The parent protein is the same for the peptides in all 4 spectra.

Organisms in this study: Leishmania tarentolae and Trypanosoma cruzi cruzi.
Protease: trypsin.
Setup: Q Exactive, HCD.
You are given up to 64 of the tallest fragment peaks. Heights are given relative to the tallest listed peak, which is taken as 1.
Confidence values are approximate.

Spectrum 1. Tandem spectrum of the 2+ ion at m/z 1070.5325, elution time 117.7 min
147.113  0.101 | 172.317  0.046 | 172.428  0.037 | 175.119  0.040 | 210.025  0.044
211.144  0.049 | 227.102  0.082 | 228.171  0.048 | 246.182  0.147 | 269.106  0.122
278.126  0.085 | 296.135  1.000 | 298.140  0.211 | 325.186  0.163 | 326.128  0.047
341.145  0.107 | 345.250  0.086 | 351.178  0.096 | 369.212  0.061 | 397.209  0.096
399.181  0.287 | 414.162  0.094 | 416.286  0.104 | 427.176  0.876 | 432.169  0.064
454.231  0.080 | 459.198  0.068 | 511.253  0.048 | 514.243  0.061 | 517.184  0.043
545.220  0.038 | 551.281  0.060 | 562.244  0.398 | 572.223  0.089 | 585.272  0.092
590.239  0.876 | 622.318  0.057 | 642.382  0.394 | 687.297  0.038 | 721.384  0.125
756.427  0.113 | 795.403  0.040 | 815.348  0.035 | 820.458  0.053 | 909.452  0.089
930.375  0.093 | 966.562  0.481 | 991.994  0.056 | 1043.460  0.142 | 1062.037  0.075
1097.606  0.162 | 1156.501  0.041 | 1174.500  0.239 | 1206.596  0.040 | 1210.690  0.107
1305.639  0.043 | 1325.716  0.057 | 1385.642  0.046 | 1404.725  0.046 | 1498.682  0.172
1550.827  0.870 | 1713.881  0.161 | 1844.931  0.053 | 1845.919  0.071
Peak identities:
147.113 y1
246.182 y2
345.250 y3
416.286 y4
642.382 y6
756.427 y7
966.562 y9
1097.606 y10
1210.690 y11
1325.716 y12
1550.827 y14
1713.881 y15
1844.931 y16
296.135 b3
427.176 b4
590.239 b5
687.297 b6
815.348 b7
930.375 b8
1043.460 b9
1174.500 b10
1498.682 b13
228.171 y2-H2O
278.126 b3-H2O
572.223 b5-H2O
1156.501 b10-H2O
399.181 a4
562.244 a5
211.144 PL internal
227.102 PE internal
269.106 HM internal
298.140 PEA internal
325.186 PLN internal
326.128 GHM internal
341.145 PQD internal
397.209 PEAV internal
432.169 HMY internal
454.231 PQDI internal
551.281 PLNPE internal
585.272 PQDIM internal
622.318 PLNPEA internal
1845.919 y16 isotope
Peptide call: TGHMYPQDIMPLNPEAVVK
Est. probability: 0.99

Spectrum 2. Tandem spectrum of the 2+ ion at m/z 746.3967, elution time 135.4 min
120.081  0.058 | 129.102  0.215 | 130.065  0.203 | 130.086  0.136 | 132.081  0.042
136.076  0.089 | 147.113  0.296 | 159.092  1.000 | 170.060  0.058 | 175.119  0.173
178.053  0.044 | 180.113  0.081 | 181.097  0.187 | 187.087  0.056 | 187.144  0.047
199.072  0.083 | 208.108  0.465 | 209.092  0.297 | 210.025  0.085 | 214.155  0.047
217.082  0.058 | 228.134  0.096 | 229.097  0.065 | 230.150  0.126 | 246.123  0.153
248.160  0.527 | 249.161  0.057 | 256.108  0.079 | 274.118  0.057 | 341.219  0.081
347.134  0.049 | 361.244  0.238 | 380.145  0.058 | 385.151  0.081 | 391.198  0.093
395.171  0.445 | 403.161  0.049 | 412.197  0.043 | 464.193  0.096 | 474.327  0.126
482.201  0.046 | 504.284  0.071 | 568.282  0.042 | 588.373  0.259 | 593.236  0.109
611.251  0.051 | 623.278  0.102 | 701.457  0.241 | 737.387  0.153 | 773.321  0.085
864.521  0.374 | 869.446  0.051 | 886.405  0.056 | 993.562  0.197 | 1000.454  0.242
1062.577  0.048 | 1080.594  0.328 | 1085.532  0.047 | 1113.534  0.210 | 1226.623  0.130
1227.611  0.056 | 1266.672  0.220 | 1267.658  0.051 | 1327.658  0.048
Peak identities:
147.113 y1
248.160 y2
361.244 y3
474.327 y4
588.373 y5
701.457 y6
864.521 y7
993.562 y8
1080.594 y9
1266.672 y10
412.197 b3
129.102 y1-H2O
130.086 y1-NH3
230.150 y2-H2O
1062.577 y9-H2O
208.108 b2-H2O
209.092 b2-NH3
395.171 b3-NH3
482.201 b4-NH3
611.251 b5-NH3
773.321 b6-H2O
886.405 b7-H2O
1000.454 b8-H2O
1113.534 b9-H2O
1226.623 b10-H2O
1227.611 b10-NH3
1327.658 b11-H2O
737.387 p-H2O++
199.072 SE-H2O internal
217.082 SE internal
228.134 IN internal
246.123 WS-CO internal
256.108 WS-H2O internal
274.118 WS internal
341.219 INL internal
380.145 SEY internal
385.151 WSE-H2O internal
391.198 YIN internal
403.161 WSE internal
504.284 YINL internal
136.076 imm. Y
159.092 imm. W
Peptide call: QPWSEYINLLTK
Est. probability: 0.99

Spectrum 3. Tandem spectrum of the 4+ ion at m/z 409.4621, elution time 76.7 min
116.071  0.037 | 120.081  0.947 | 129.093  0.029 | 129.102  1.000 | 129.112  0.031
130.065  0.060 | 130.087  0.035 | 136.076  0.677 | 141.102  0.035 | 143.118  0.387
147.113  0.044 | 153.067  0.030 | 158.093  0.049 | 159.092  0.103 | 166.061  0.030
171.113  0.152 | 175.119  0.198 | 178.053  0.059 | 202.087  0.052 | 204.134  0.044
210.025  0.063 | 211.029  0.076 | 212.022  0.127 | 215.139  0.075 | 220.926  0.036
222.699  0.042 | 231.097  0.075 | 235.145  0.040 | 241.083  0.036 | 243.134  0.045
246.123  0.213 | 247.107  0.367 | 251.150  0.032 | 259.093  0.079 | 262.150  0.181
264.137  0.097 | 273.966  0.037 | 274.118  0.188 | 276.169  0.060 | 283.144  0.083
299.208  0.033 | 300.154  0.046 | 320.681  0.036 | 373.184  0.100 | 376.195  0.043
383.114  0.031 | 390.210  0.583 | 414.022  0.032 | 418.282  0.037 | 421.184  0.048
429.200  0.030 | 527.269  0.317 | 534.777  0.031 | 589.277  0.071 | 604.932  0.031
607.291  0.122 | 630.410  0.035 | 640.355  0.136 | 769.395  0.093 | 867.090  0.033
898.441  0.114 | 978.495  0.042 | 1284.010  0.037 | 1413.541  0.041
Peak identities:
175.119 y1
262.150 y2
390.210 y3
527.269 y4
264.137 y4++
640.355 y5
320.681 y5++
769.395 y6
898.441 y7
300.154 y7+++
534.777 y9++
158.093 y1-NH3
373.184 y3-NH3
376.195 y6-H2O++
274.118 b2-H2O
421.184 b3-H2O
607.291 b5-NH3
143.118 GL-CO internal
171.113 GL internal
215.139 LE-CO internal
231.097 EE-CO internal
241.083 EE-H2O internal
243.134 LE internal
251.150 LH internal
259.093 EE internal
276.169 FK internal
299.208 KGL internal
429.200 GLEE internal
120.081 imm. F
129.112 imm. R
136.076 imm. Y
Peptide call: QYFKGLEELHQSR
Est. probability: 0.99

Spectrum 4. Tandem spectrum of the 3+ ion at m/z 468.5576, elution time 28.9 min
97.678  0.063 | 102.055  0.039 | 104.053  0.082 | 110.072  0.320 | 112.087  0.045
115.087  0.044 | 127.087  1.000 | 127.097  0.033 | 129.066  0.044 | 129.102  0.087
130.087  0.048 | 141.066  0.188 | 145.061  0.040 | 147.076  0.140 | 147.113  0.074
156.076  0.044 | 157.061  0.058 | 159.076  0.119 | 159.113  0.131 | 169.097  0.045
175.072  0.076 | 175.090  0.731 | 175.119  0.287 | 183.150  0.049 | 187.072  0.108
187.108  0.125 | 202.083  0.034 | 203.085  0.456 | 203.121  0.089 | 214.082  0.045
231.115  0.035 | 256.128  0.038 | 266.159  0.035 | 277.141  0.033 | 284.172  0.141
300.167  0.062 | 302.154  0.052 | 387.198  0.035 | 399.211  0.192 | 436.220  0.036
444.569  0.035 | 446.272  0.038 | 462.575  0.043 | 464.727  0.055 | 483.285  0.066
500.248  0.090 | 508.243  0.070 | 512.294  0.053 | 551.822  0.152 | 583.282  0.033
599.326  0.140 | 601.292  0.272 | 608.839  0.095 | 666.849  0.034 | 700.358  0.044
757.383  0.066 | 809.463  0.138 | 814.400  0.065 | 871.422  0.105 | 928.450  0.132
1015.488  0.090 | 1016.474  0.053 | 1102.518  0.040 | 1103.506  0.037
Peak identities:
147.113 y1
284.172 y2
500.248 y4
601.292 y5
700.358 y6
757.383 y7
814.400 y8
871.422 y9
436.220 y9++
928.450 y10
464.727 y10++
1015.488 y11
508.243 y11++
1102.518 y12
203.085 b2
302.154 b3
129.102 y1-H2O
130.087 y1-NH3
266.159 y2-H2O
583.282 y5-H2O
175.090 a2
145.061 SG internal
147.076 SS-CO internal
157.061 SS-H2O internal
159.113 VS-CO internal
169.097 VS-H2O internal
175.072 SS internal
187.108 VS internal
202.083 SGG internal
203.121 MV-CO internal
231.115 MV internal
102.055 imm. E
104.053 imm. M
110.072 imm. H
Peptide call: AMVSSGGGGVTSEHK
Est. probability: 0.99
Probable second peptide in the scan: ADNHRPLSISHR [z=3] - y1 175.119, b2 187.072, y3 399.211, y4 512.294, y5 599.326, y7 809.463

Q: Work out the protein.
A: Mitochondrial ribosomal protein S18 (LtaPh_3623400, A0A640KWC9, Leishmania tarentolae).

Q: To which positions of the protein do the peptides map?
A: QPWSEYINLLTK (26-37), TGHMYPQDIMPLNPEAVVK (144-162), QYFKGLEELHQSR (225-237), AMVSSGGGGVTSEHK (239-253).

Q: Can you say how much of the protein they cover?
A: 18% coverage, from 59 of 325 residues.